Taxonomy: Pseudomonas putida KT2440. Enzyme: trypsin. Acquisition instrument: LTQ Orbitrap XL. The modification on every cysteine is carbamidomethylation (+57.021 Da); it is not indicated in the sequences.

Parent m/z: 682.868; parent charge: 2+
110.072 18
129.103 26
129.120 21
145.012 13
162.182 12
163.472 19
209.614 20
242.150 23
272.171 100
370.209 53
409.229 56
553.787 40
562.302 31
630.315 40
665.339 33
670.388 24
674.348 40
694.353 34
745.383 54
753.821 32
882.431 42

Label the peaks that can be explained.
272.171: y2 +PR
409.229: y3 +H
674.348: y5 +QH
745.383: y6 +A
882.431: y7 +H
562.302: y9^2+ +QL
242.150: b2 +LQ
370.209: b3 +Q
553.787: y9-NH3^2+
110.072: Imm-H

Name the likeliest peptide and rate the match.
LQQLHAQHHPR - very high

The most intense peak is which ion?
m/z: 272.171 | Ion: y2 | Description: the last 2 residues (PR), charge 1+